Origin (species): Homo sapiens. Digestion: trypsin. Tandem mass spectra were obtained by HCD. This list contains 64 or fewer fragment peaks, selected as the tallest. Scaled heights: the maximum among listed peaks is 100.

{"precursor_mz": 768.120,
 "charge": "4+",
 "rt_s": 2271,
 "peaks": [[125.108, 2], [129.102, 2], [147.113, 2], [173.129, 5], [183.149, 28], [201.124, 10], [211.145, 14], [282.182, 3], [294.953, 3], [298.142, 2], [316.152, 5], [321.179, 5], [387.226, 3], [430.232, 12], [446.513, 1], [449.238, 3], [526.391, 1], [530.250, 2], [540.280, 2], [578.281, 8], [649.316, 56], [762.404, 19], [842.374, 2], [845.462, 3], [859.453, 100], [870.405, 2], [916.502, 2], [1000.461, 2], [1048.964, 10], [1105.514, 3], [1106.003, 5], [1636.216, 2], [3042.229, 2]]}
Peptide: LSDVDAN[Deamidated]TAIKHEEQSNEDIPIAEQSSK 0.50; LSDVDANTAIKHEEQ[Deamidated]SNEDIPIAEQSSK 0.25; LSDVDANTAIKHEEQSN[Deamidated]EDIPIAEQSSK 0.10; none of these 0.15
Same sequence; the site is what is uncertain.
Taxon: Homo sapiens
Observed mass: 3068.451 Da
Ions assigned, taking the likeliest candidate: y1-H2O+ (129.102); y1+ (147.113); a2+ (173.129); int(IP-CO) (183.149); b2+ (201.124); int(IP) (211.145); int(PIA) (282.182); b3-H2O+ (298.142); b3+ (316.152); y3+ (321.179); y8++ (430.232); y4+ (449.238); b5+ (530.250); y5+ (578.281); y6+ (649.316); y7+ (762.404); y8+ (859.453); b16++ (870.405); b20++ (1106.003)